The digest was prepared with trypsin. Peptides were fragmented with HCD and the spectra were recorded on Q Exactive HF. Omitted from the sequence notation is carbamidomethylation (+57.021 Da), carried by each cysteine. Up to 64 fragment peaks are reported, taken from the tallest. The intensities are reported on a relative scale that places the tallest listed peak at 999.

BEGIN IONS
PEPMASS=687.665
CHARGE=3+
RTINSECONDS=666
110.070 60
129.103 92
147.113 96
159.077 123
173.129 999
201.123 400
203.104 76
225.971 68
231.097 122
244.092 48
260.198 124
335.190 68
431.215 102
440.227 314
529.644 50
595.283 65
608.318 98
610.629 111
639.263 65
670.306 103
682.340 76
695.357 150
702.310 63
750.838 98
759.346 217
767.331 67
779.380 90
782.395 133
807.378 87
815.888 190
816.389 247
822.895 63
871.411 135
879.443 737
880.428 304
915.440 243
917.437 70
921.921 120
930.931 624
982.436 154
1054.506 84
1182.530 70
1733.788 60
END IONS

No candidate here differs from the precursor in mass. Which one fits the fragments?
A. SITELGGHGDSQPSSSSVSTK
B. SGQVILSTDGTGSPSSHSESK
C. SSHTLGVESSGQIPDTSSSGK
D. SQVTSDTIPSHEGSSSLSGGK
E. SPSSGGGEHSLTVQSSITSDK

(A)

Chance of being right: 0.99
Fragment matches:
mz,ion
147.113,y1+
335.190,y3+
608.318,y6+
695.357,y7+
782.395,y8+
879.443,y9+
440.227,y9++
759.346,y16++
815.888,y17++
930.931,y19++
201.123,b2+
431.215,b4+
1182.530,b12+
129.103,y1-H2O+
750.838,y16-NH3++
807.378,y17-NH3++
871.411,y18-H2O++
921.921,y19-H2O++
173.129,a2+
203.104,int. TE-CO
231.097,int. TE
110.070,H immonium
816.389,y17++ isotope